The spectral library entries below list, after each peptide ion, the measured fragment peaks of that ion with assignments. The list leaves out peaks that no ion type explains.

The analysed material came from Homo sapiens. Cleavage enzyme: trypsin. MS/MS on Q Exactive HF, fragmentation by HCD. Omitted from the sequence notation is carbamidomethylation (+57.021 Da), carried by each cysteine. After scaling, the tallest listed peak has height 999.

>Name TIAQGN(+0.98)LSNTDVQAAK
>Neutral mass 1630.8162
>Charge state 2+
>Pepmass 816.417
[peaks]
* 101.071 192 [imm. Q]
* 129.102 331 [y1-H2O+]
* 147.113 328 [y1+]
* 187.144 999 [a2+]
* 197.128 125 [b2-H2O+]
* 215.139 747 [b2+]
* 218.150 229 [y2+]
* 286.177 212 [b3+]
* 289.186 177 [y3+]
* 417.242 182 [y4+]
* 846.423 157 [y8+]
* 933.462 601 [y9+]
* 1161.573 295 [y11+]
* 1218.598 631 [y12+]
* 1417.687 144 [y14+]
END
Estimated confidence: almost certain